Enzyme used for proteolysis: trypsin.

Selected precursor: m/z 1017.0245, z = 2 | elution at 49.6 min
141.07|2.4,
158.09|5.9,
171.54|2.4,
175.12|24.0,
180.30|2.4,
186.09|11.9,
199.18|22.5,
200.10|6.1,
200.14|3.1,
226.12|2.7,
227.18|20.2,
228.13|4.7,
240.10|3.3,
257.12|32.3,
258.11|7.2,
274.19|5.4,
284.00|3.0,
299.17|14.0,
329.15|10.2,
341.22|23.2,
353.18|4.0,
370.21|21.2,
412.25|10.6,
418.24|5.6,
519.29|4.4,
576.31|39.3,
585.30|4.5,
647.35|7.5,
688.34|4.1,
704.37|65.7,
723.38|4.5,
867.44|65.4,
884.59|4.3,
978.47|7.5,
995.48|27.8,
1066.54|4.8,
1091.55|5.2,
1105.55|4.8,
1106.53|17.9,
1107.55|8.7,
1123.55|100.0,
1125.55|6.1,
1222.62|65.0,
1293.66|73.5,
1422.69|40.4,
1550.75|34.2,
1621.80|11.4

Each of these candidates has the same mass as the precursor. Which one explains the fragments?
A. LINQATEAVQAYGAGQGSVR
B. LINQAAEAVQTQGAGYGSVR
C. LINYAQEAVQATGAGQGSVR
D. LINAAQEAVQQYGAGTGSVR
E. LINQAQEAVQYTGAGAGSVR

Result: D, LINAAQEAVQQYGAGTGSVR. b and y ions that find a matching peak: 5 for A, 10 for B, 5 for C, 18 for D and 6 for E.

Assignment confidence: 99%
Peak labels:
y1	175.12
y2	274.19
y4	418.24
y5	519.29
y6	576.31
y7	647.35
y8	704.37
y9	867.44
y10	995.48
y11	1123.55
y12	1222.62
y13	1293.66
y14	1422.69
y15	1550.75
y16	1621.80
b2	227.18
b3	341.22
b4	412.25
y1-NH3	158.09
y10-NH3	978.47
y11-H2O	1105.55
y11-NH3	1106.53
b7-NH3	723.38
a2	199.18
int. NA	186.09
int. AQ	200.10
int. IN-CO	200.14
int. IN	228.13
int. QE-H2O	240.10
int. QQ	257.12
int. QE	258.11
int. INA	299.17
int. AQE	329.15
int. INAA	370.21